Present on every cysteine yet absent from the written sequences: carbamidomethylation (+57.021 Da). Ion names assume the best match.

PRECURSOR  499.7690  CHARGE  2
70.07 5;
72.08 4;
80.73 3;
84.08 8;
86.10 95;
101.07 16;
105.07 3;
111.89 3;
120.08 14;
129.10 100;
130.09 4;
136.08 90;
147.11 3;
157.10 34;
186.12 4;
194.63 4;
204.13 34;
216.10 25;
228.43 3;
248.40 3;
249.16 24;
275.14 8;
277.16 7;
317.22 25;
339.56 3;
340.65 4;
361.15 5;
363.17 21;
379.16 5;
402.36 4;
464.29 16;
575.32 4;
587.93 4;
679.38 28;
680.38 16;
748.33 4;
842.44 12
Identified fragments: y1 +K (147.11), y2 +G (204.13), y3 +L (317.22), y4 +F (464.29), y6 +SQ (679.38), y7 +Y (842.44), b1 +(+43.01)-L (157.10), y1-NH3 (130.09), y2-H2O (186.12), a1 (129.10), int(SQ) (216.10), int(YSQ-H2O) (361.15), int(SQF) (363.17), int(YSQ) (379.16), K-NH3 immonium (84.08), L/I immonium (86.10), Q immonium (101.07), F immonium (120.08), Y immonium (136.08)
Candidates:
1. (+43.01)-LYSQFLGK | very strong
Mods: carbamylation on the N-terminus
Molecular formula: C47H71N11O13
Monoisotopic mass: 997.5233 Da
Share of listed intensity explained: 83%
Bond coverage: 6 of 7
Protein's organism: Homo sapiens
Observed mass: 997.523 Da

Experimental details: The sample was obtained from Homo sapiens. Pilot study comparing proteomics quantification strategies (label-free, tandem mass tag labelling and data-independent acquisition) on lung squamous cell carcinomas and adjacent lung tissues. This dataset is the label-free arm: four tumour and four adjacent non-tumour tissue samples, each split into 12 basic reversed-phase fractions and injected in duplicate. Conditions of this sample: material: lung tissue; clinical group: adjacent non-tumor lung; method: label-free LC-MS/MS, Q Exactive, basic reversed-phase fractionation; fraction: bRPLC fraction 07. Proteins were cut into peptides with trypsin. The data were collected using HCD fragmentation.